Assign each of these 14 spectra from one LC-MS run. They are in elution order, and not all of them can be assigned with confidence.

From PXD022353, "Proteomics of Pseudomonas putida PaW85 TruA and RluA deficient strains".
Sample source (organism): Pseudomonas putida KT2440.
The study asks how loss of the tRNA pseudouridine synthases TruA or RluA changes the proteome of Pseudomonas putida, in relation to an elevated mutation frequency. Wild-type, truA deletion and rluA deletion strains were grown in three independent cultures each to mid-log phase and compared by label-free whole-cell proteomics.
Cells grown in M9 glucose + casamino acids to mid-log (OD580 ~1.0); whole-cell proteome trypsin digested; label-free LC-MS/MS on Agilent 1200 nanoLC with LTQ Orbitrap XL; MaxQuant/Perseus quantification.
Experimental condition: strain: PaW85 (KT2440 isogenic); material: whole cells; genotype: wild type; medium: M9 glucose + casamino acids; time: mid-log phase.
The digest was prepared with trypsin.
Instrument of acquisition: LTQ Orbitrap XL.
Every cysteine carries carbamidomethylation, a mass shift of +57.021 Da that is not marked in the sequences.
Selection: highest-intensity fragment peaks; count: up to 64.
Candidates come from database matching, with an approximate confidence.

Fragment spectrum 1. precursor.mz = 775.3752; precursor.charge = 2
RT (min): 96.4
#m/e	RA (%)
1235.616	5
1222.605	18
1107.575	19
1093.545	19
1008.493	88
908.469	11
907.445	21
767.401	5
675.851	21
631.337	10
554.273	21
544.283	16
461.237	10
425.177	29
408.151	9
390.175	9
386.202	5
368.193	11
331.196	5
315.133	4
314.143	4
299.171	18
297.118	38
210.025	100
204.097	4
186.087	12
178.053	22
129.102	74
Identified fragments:
| m/z | ion |
|---|---|
| 461.237 | y4 |
| 631.337 | y6 +AV |
| 907.445 | y8 +FE |
| 1008.493 | y9 +T |
| 1107.575 | y10 +V |
| 1235.616 | y11 +Q |
| 315.133 | b3 +EGQ |
| 129.102 | y1-18 |
| 297.118 | b3-18 |
| 425.177 | b4-18 |
| 299.171 | internal AVQ |
| 314.143 | internal GQQ |
Ranked matches:
- EGQQVTFEAVQGQ[Deamidated]K - 45%
- EGQQVTFEAVQ[Deamidated]GQK - 45%
Protein match: Cold-shock protein (BGP82_21520, A0A179QZD1)

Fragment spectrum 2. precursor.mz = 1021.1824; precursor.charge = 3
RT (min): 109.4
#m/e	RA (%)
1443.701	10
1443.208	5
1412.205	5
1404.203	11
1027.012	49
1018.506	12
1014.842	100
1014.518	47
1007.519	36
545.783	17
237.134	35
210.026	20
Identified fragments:
| m/z | ion |
|---|---|
| 545.783 | y8^2 |
| 1027.012 | y18^2 |
| 1412.205 | y25^2 |
| 237.134 | b2 +HV |
| 1007.519 | b9 |
| 1443.208 | b26^2 |
| 1018.506 | y18-17^2 |
| 1014.518 | parent-18^3 |
| 1014.842 | parent-17^3 |
| 1443.701 | b26^2 13C |
Ranked matches:
- HVEVQVLSDGQGNAIHLGDRDCSLQRR isolated at M+2 - 60%

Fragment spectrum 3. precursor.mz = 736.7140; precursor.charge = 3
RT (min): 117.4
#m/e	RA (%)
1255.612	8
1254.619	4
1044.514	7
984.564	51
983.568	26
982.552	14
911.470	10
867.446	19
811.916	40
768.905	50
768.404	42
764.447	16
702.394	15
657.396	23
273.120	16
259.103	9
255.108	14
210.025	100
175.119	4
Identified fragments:
| m/z | ion |
|---|---|
| 657.396 | y7 |
| 1254.619 | y12 |
| 768.404 | y15^2 +PAL |
| 811.916 | y16^2 +S |
| 911.470 | y18^2 +AQ |
| 273.120 | b3 +GSQ |
| 867.446 | y17-17^2 |
| 255.108 | b3-18 |
| 768.905 | y15^2 13C |
| 1255.612 | y12 13C |
Ranked matches:
- GSQLAQSPALSQMNHPGSVGIK isolated at M+1 - 90%
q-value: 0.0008

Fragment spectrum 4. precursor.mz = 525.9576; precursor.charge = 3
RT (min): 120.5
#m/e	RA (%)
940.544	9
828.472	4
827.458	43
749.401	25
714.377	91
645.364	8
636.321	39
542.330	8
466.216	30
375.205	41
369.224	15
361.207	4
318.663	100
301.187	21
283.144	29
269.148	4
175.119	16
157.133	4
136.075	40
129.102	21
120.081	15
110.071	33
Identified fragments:
| m/z | ion |
|---|---|
| 301.187 | y3 +GPK |
| 542.330 | y5 +LQ |
| 714.377 | y7 +GD |
| 827.458 | y8 +L |
| 940.544 | y9 +L |
| 466.216 | b4 |
| 283.144 | b5^2 +V |
| 636.321 | b6 +A |
| 318.663 | b6^2 |
| 749.401 | b7 +L |
| 375.205 | b7^2 |
| 129.102 | y1-18 |
| 110.071 | imm H |
Ranked matches:
- N[Deamidated]GRHVALLGDLQGPK - 90%
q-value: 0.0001
Protein match: Pyruvate kinase (pykA, Q88N54)

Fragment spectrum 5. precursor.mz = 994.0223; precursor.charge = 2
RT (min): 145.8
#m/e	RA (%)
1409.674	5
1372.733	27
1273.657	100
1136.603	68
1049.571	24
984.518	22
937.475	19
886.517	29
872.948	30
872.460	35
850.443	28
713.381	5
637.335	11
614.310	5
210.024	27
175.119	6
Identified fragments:
| m/z | ion |
|---|---|
| 175.119 | y1 +R |
| 886.517 | y9 |
| 1049.571 | y10 +Y |
| 1136.603 | y11 +S |
| 1273.657 | y12 +H |
| 637.335 | y12^2 |
| 1372.733 | y13 +V |
| 872.460 | y18^2 |
| 614.310 | b7 |
| 713.381 | b8 +V |
| 850.443 | b9 +H |
| 937.475 | b10 +S |
| 984.518 | parent-18^2 |
Ranked matches:
- LESGGGLVHSYGLAASQLAR isolated at M+1 - 90%
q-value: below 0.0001
Protein match: Inner membrane peptidase (sohB, Q88G04)

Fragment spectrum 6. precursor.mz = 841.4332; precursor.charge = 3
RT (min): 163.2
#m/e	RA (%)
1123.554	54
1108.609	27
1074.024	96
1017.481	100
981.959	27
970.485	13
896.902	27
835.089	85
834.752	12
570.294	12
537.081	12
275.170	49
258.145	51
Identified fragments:
| m/z | ion |
|---|---|
| 275.170 | y2 +QK |
| 1108.609 | y11 |
| 570.294 | b5 |
| 970.485 | b9 |
| 896.902 | b18^2 |
| 981.959 | b20^2 +LG |
| 1017.481 | b21^2 +A |
| 1074.024 | b22^2 +L |
| 1123.554 | b23^2 +V |
| 258.145 | y2-17 |
| 834.752 | parent-18^3 |
| 835.089 | parent-17^3 |
Ranked matches:
- NRDAITGLEGEGAQGAHDLGALVQK isolated at M+2 - 90%
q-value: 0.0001
Protein match: 6-phosphogluconate dehydrogenase, decarboxylating (gntZ, Q88FP6)

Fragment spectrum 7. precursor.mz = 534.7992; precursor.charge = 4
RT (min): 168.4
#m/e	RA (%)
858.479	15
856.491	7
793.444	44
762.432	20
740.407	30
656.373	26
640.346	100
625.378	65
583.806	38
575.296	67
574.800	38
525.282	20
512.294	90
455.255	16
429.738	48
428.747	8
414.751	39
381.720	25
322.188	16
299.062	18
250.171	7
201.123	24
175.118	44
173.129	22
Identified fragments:
| m/z | ion |
|---|---|
| 175.118 | y1 +R |
| 512.294 | y4 +SHI |
| 625.378 | y5 +I |
| 762.432 | y6 +H |
| 381.720 | y6^2 |
| 455.255 | y7^2 +F |
| 583.806 | y9^2 +QE |
| 640.346 | y10^2 +L |
| 740.407 | y12^2 +SL |
| 656.373 | b5 |
| 856.491 | b7 +SL |
| 428.747 | b7^2 |
| 574.800 | y9-18^2 |
| 575.296 | y9-17^2 |
| 173.129 | internal SL-28 |
| 201.123 | internal SL |
Ranked matches:
- RKELESLLQEFHISHIR isolated at M+1 - 99%
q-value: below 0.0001
Protein match: Lipopolysaccharide export system ATP-binding protein LptB (lptB, Q88P99)

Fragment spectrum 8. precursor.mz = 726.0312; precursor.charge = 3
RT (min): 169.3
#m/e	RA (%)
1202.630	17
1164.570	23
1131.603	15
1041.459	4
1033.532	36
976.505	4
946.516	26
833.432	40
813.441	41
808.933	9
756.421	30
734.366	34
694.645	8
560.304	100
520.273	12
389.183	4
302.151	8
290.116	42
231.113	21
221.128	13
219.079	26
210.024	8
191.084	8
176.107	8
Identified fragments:
| m/z | ion |
|---|---|
| 560.304 | y5 |
| 756.421 | y7 +PV |
| 813.441 | y8 +G |
| 976.505 | y9 +Y |
| 1033.532 | y10 +G |
| 1164.570 | y11 +M |
| 219.079 | b2 +AM[Oxidation] |
| 290.116 | b3 +A |
| 389.183 | b4 +V |
| 191.084 | a2 |
| 302.151 | internal IMG |
Ranked matches:
- AM[Oxidation]AVAGVDPAIMGYGPVPSTQK - 80%
- SMAVAGVDPAIMGYGPVPSTQK - 10%

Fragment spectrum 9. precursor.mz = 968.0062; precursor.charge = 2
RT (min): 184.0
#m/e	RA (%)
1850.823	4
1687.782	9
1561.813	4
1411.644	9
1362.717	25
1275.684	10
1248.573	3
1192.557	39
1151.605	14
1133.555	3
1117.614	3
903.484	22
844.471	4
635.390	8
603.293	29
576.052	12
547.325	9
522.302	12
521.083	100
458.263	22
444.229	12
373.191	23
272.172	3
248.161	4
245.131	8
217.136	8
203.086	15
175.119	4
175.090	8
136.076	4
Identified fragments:
| m/z | ion |
|---|---|
| 248.161 | y2 +TK |
| 547.325 | y4 +WL |
| 903.484 | y8 |
| 1117.614 | y10 +TL |
| 1275.684 | y12 +GT |
| 1362.717 | y13 +S |
| 1561.813 | y15 +AQ |
| 245.131 | b2 +ML |
| 373.191 | b3 +Q |
| 444.229 | b4 +A |
| 217.136 | a2 |
Ranked matches:
- MLQAQSGTTLGADIWLTK isolated at M+1 - 99%
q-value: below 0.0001
Protein match: 4-diphosphocytidyl-2-C-methyl-D-erythritol kinase (ispE, Q88PX5)

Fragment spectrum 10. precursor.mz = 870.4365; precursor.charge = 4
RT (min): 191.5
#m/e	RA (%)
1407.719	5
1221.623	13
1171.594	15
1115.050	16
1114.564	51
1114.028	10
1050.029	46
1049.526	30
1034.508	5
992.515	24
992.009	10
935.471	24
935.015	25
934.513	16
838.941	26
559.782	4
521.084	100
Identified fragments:
| m/z | ion |
|---|---|
| 934.513 | y8 |
| 1407.719 | y13 |
| 1171.594 | y21^2 |
Ranked matches:
- VSSYNPWTSLYWLVSGKTVGGMELYPEGLSR isolated at M+2 - 40%

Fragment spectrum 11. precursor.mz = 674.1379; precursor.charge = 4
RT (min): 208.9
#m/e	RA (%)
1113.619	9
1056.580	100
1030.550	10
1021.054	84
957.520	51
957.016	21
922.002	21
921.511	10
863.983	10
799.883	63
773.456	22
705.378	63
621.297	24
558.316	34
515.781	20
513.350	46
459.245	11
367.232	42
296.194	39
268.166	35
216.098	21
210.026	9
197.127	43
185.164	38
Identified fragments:
| m/z | ion |
|---|---|
| 513.350 | y4 |
| 863.983 | y14^2 |
| 921.511 | y15^2 +D |
| 957.016 | y16^2 +A |
| 1021.054 | y18^2 +GA |
| 1056.580 | y19^2 +A |
| 268.166 | b3 +APV |
| 367.232 | b4 +V |
| 197.127 | internal PV |
| 296.194 | internal PVV |
| 957.520 | y16^2 13C |
Ranked matches:
- APVVVLAGAADVLRFEPCAQLPLKR isolated at M+3 - 90%
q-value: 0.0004
Protein match: tRNA 5-methylaminomethyl-2-thiouridine biosynthesis bifunctional protein MnmC (mnmC, Q88M24)

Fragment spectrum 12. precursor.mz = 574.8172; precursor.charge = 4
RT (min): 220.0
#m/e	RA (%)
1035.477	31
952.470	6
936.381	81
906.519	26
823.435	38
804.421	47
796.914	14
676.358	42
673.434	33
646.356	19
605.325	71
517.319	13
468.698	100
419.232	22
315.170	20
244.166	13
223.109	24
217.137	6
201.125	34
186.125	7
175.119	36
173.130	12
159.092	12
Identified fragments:
| m/z | ion |
|---|---|
| 419.232 | y4 |
| 605.325 | y6 +SV |
| 676.358 | y7 +A |
| 823.435 | y8 +F |
| 952.470 | y9 +E |
| 804.421 | y16^2 |
Ranked matches:
- MKVTNIGLSSVVIEFASVNASK isolated at M+2 - 90%
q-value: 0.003
Protein match: Tetratricopeptide repeat protein (PP_1787, Q88LY9)

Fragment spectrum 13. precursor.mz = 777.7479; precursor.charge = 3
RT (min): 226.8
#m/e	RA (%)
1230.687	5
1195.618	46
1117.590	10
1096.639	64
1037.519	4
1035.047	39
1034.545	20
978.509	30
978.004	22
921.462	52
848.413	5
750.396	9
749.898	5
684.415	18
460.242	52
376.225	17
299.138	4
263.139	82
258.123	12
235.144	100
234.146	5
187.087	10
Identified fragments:
| m/z | ion |
|---|---|
| 1117.590 | y10 |
| 1230.687 | y11 +L |
| 749.898 | y13^2 +HM |
| 921.462 | y16^2 +DEV |
| 978.004 | y17^2 +I |
| 1034.545 | y18^2 +L |
| 263.139 | b2 +VY |
| 376.225 | b3 +L |
| 1195.618 | b10-18 |
| 235.144 | a2 |
| 750.396 | y13^2 13C |
| 978.509 | y17^2 13C |
| 1035.047 | y18^2 13C |
Ranked matches:
- VYLIDEVHMLSTHSFNALLK isolated at M+1 - 90%
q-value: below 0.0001
Protein match: DNA polymerase III subunit gamma/tau (dnaX, Q88F30)

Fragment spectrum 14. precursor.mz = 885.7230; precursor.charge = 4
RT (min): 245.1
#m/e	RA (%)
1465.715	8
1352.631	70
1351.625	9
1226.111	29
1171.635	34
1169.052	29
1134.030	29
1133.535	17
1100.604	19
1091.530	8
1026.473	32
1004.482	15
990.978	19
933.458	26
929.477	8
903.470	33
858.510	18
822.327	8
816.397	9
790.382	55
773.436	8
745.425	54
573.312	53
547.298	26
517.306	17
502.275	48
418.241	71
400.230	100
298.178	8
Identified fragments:
| m/z | ion |
|---|---|
| 418.241 | y4 |
| 517.306 | y5 +V |
| 745.425 | y7 +DL |
| 858.510 | y8 +L |
| 1100.604 | y10 +NQ |
| 1171.635 | y11 +A |
| 400.230 | y4-18 |
| 298.178 | internal PVT |
Ranked matches:
- EAKLPVTSAWGFGTPQLAEAALQANQLDLVSVGR isolated at M+2 - 60%